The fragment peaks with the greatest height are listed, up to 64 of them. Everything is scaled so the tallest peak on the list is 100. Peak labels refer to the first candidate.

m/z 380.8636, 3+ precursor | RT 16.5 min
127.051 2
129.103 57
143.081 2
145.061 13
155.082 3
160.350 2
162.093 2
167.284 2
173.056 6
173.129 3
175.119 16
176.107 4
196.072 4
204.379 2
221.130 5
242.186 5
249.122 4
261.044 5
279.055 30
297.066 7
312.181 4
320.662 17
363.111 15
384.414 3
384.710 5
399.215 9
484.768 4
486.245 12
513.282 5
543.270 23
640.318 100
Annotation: 175.119 y_1, 312.181 y_2, 399.215 y_3, 486.245 y_4, 543.270 y_5, 640.318 y_6, 320.662 y_6^2+, 384.710 y_7^2+, 484.768 y_9^2+, 513.282 y_10^2+, 173.056 b_2, 145.061 a_2, 155.082 int PG, 242.186 int LK
Top candidate: N[Deamidated]GSLKPGSSHR
ID confidence: 0.99
Mods: deamidation on N1 | Chemical formula: C46H77N17O17 | Protein match: Tyrosine-protein kinase BTK (BTK, Q06187) | Location: 172-182 | Species: Homo sapiens | Neutral mass: 1139.569 Da | Order not shown by the fragments: S3-L4

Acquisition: Species of origin: Homo sapiens. The protease used was trypsin. Fragmentation = HCD.